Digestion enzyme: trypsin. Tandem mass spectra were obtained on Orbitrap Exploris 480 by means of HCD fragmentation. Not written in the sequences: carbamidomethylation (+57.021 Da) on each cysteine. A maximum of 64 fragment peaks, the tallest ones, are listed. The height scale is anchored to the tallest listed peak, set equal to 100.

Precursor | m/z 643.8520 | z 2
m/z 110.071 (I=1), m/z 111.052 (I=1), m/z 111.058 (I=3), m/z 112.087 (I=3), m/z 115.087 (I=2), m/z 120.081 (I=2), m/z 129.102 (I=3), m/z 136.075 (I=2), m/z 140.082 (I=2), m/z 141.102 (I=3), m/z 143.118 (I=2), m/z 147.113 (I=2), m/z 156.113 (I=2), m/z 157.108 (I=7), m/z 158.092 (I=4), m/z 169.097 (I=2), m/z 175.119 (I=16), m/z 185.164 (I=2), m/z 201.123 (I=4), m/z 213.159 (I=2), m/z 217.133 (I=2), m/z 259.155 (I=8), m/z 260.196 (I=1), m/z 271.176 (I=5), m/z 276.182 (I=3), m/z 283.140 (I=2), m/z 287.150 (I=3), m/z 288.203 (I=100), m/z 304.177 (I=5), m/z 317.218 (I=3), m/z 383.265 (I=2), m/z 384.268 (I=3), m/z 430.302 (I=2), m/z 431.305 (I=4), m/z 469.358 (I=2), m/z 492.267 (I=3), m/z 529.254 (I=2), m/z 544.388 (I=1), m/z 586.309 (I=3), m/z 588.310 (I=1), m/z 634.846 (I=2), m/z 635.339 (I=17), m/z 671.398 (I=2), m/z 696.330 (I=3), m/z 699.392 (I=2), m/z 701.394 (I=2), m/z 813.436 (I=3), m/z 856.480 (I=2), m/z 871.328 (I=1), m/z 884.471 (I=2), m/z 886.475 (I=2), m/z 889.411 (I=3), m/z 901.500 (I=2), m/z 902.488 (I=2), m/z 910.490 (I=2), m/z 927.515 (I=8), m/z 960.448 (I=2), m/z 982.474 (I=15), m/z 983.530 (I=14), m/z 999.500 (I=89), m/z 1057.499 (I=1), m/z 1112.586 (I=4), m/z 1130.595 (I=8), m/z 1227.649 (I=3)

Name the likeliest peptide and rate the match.
RFPGQLNADLR
Certainty: 99%
Lower-ranked matches: nothing close

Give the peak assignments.
112.087: imm R-17
120.081: imm F
157.108: y1-18
158.092: y1-17
175.119: y1
271.176: y2-17
276.182: a2
283.140: int PGQ
287.150: b2-17
288.203: y2
304.177: b2
492.267: y9^2
586.309: b5
588.310: y5
634.846: prec-18^2
635.339: prec-17^2
671.398: a6
699.392: b6
701.394: y6
813.436: b7
856.480: a8
884.471: b8
886.475: y8
982.474: b9-17
983.530: y9
999.500: b9
1112.586: b10
1130.595: y10